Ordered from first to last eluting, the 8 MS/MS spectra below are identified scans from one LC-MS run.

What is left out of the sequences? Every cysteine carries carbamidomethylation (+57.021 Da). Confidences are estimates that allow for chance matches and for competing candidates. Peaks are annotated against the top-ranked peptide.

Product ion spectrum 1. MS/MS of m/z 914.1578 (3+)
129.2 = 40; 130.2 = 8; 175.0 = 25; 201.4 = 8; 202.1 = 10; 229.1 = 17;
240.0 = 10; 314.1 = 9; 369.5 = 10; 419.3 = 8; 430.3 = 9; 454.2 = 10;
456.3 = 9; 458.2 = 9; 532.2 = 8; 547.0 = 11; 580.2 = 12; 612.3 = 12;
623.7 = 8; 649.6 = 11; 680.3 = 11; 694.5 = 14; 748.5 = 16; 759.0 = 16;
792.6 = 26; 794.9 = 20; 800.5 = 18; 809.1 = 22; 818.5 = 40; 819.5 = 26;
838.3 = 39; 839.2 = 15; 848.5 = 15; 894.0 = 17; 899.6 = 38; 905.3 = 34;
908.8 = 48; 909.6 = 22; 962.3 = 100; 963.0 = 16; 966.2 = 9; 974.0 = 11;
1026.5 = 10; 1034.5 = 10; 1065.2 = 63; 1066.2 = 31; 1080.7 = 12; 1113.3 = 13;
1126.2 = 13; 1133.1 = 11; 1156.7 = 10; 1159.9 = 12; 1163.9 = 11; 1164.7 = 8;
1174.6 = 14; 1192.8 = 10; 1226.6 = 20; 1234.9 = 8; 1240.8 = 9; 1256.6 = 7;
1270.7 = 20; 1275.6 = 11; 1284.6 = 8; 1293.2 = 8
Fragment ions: y1+ +R 175.0, y8+ 818.5, y17++ 908.8, y20++ +PSE 1065.2, y23++ +LNR 1256.6, y23+++ 838.3, b2+ +VE 229.1, b4+ +LN 456.3, b5+ +R 612.3, b9+ 1026.5, b11+ +VT 1226.6, b17++ 962.3, b21++ 1133.1, y17-H2O++ 899.6, b22-H2O++ 1174.6, a3+ 314.1, y8-H2O+ or y22+++ 800.5, y8+ isotope 819.5
Likeliest peptide: VELNRPSETVTLSRPQDGITATLSR 90%
Formula: C115H198N36O41

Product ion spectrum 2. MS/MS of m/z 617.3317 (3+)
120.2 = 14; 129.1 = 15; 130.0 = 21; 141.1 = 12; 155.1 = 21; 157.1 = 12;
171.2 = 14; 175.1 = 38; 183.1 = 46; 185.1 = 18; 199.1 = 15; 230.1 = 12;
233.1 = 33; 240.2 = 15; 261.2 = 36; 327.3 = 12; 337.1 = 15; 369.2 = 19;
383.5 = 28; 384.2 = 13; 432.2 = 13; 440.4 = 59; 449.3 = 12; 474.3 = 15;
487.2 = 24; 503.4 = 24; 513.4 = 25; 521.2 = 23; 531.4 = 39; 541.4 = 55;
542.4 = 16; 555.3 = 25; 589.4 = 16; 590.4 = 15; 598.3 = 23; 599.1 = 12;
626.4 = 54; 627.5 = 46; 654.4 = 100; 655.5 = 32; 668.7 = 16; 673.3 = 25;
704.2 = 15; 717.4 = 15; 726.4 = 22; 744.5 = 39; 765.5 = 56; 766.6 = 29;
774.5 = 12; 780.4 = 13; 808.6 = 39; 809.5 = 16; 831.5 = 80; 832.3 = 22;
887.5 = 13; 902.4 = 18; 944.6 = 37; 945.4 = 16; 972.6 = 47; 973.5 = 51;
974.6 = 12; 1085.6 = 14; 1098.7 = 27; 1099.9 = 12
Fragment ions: y1+ +R 175.1, y3+ +PP 369.2, y4+ +A 440.4, y5+ +D 555.3, y7+ +PL 765.5, y7++ 383.5, b6+ 744.5, b8+ +VE 972.6, b9+ +L 1085.6, y1-H2O+ 157.1, b6-H2O+ 726.4, immonium F 120.2, y7+ isotope 766.6
Likeliest peptide: FVREPDVELPLDAPPR 99%
Formula: C84H132N22O25

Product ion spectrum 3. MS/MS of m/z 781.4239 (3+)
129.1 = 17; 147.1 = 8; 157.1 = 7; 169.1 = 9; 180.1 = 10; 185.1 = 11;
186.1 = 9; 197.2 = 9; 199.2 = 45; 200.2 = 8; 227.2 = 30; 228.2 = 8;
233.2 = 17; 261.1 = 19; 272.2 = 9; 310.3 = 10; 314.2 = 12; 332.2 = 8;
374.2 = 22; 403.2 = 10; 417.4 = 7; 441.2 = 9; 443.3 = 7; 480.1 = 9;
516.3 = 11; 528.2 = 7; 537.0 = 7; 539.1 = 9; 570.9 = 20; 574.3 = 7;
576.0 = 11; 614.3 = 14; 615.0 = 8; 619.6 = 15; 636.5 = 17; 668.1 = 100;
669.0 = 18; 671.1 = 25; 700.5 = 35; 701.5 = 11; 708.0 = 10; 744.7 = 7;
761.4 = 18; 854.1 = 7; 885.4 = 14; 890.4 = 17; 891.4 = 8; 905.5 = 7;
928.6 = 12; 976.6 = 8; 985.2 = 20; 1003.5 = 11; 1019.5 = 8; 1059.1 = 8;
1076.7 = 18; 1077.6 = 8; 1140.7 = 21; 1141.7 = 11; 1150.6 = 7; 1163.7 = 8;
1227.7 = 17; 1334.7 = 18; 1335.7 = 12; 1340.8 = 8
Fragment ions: y2+ +PR 272.2, y6+ 700.5, y8++ +GK 443.3, y11+ +PAS 1140.7, y11++ 570.9, y12+ +S 1227.7, y12++ 614.3, y13+ +L 1340.8, y13++ 671.1, y18++ 928.6, y18+++ 619.6, y19++ +L 985.2, b2+ +IL 227.2, b3+ +M[Oxidation] 374.2, b5+ +LS 574.3, y1-H2O+ 157.1, a2+ 199.2, y8+ or y17++ 885.4, y6+ isotope 701.5, y11+ isotope 1141.7
Likeliest peptide: ILM[Oxidation]LSSNNILSPASGKPLAM[Oxidation]PR 90%
Formula: C101H176N28O31S2

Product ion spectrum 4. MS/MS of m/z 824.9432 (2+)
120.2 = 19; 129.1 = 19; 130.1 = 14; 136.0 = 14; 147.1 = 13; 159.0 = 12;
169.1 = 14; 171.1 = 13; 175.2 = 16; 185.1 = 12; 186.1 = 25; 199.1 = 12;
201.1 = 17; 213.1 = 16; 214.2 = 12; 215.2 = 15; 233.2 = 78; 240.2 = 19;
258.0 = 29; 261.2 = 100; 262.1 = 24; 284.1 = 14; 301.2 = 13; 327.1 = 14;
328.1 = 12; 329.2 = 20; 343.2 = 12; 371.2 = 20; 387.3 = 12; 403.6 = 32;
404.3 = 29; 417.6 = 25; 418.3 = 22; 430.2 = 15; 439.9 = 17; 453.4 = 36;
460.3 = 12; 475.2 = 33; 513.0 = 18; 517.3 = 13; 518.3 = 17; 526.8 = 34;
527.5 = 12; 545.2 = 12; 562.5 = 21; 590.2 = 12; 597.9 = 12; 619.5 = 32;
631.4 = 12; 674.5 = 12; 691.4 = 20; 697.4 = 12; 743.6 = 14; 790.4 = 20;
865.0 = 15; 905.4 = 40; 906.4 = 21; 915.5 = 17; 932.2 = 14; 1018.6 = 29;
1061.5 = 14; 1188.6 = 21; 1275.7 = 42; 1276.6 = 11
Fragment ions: y1+ +K 147.1, y2+ +D 262.1, y4+ +NV 475.2, y5+ +D 590.2, y6+ +T 691.4, y7+ +V 790.4, y8+ +D 905.4, y8++ 453.4, y9+ +L 1018.6, y11+ +GL 1188.6, y12+ +S 1275.7, b2+ +LF 261.2, b5+ +ISG 518.3, b6+ +L 631.4, y1-H2O+ 129.1, a2+ 233.2, immonium F 120.2, y8+ isotope 906.4, y12+ isotope 1276.6
Likeliest peptide: LFISGLLDVTDNVDK 99%
Formula: C74H121N17O25

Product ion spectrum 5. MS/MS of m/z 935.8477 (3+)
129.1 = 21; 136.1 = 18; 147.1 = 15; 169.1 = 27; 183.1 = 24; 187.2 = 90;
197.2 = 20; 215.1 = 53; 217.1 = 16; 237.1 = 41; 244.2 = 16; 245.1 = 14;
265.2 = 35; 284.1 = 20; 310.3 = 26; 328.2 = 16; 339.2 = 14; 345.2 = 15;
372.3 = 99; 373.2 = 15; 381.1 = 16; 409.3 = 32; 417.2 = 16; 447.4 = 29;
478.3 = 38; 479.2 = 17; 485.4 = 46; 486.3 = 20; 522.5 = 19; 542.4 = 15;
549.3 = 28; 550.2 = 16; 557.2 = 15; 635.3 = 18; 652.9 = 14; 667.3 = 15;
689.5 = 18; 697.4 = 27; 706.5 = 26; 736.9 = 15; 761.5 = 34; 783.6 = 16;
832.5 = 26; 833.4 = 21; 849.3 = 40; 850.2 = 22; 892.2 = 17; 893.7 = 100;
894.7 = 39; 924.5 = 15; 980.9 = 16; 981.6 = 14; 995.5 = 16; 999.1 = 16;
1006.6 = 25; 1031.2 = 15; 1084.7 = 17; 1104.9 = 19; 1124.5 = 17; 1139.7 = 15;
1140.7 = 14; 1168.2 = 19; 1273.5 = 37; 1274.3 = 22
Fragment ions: y1+ +K 147.1, y4+ +PAG 372.3, y5+ +L 485.4, y9+ 893.7, y9++ 447.4, y10+ +I 1006.6, b2+ +TY 265.2, b8+ 995.5, b9+ +E 1124.5, b14-H2O++ 783.6, a2+ 237.1, immonium Y 136.1, y4+ isotope 373.2, y5+ isotope 486.3, y9+ isotope 894.7
Likeliest peptide: TYLNFDKIETLGTSSEIPVLVLPAGK 90%
Formula: C129H209N29O40

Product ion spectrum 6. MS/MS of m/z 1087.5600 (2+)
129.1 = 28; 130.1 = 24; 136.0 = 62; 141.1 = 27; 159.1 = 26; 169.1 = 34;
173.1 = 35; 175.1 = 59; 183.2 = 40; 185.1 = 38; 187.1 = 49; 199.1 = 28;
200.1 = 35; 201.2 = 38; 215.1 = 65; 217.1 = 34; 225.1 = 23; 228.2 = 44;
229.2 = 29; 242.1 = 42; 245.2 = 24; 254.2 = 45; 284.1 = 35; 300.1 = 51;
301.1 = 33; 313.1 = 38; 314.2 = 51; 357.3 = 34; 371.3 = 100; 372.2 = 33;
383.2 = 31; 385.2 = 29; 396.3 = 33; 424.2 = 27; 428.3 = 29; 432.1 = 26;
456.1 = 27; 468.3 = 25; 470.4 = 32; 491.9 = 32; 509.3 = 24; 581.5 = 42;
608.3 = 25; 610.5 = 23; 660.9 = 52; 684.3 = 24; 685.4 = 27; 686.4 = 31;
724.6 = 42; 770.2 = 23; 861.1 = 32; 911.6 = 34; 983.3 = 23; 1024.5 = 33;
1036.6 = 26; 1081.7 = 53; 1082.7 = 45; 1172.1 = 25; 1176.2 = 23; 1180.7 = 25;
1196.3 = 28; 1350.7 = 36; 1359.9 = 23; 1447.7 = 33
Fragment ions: y1+ +R 175.1, y11+ 1350.7, y12+ +P 1447.7, y12++ 724.6, b2+ +VT 201.2, b4+ +AL 385.2, b10+ 1036.6, b2-H2O+ 183.2, b3-H2O+ 254.2, b6-H2O+ 608.3, a2+ 173.1, a12+ 1180.7, immonium W 159.1
Likeliest peptide: VTALQLTPPDTAEEFWSLR 90%
Formula: C99H152N24O31

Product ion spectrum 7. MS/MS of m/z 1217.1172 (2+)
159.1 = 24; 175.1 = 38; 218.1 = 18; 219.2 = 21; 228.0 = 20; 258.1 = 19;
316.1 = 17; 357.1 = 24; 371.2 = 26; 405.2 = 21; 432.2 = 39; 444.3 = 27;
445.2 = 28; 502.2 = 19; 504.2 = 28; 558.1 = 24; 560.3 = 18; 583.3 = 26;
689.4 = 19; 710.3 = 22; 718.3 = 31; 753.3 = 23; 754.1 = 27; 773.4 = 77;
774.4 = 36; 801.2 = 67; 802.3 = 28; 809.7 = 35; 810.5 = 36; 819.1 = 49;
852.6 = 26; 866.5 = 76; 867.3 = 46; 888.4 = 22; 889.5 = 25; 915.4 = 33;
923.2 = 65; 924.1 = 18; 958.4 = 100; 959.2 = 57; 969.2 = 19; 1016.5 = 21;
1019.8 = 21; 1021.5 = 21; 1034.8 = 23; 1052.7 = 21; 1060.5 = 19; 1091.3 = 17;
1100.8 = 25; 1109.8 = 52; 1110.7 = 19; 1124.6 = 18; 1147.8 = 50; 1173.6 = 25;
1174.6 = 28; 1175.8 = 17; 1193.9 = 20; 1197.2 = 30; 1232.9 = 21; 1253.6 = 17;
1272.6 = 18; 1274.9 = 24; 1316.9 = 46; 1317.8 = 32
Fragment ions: y1+ +R 175.1, y3+ +AW 432.2, y6+ +PMI 773.4, y7+ +D 888.4, y9+ +TA 1060.5, y10+ +L 1173.6, y11+ +V 1272.6, b4+ 504.2, b9-NH3+ 1016.5, a2+ 219.2, immonium W 159.1, y6+ isotope 774.4
Likeliest peptide: FVEQFGEPVQVLTADPMIAWR 90%
Formula: C113H169N27O31S

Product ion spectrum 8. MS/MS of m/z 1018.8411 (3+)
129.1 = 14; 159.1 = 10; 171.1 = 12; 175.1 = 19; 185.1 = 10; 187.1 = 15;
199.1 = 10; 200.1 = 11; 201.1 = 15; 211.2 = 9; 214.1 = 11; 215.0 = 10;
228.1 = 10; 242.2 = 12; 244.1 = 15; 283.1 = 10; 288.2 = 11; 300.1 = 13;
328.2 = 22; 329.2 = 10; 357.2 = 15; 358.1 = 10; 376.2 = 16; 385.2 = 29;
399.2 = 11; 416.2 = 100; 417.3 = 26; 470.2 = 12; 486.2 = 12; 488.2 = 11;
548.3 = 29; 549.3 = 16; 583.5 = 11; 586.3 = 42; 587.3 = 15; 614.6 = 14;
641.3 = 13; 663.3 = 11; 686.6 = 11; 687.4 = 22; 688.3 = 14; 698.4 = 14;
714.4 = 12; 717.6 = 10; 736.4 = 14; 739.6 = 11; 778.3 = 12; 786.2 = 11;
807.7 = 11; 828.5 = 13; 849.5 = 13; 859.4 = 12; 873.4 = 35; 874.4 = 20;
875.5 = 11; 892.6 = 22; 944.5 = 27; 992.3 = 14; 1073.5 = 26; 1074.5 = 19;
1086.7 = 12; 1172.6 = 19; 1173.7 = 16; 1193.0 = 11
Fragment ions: y1+ +R 175.1, y4+ +PSG 416.2, y6+ +GI 586.3, y7+ +T 687.4, y8+ +W 873.4, y9+ +A 944.5, y10+ +E 1073.5, y11+ +V 1172.6, b2+ +EN 244.1, b3+ +L 357.2, b4+ +M 488.2, b9+ 1086.7, b16++ 892.6, y4-NH3+ 399.2, b4-H2O+ 470.2, immonium W 159.1, y4+ isotope 417.3, y6+ isotope 587.3, y8+ isotope 874.4, y10+ isotope 1074.5, y11+ isotope 1173.7
Likeliest peptide: ENLMLKEEVGPDDIAEVVEAWTGIPSGR 99%
Formula: C133H212N34O46S

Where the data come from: Source species: Mycolicibacterium smegmatis. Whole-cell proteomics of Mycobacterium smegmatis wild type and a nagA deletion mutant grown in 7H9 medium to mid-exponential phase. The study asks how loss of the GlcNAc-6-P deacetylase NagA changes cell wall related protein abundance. The enzyme used for digestion was trypsin. Data were collected on Orbitrap Fusion. Fragment tolerance: 0.5 m/z.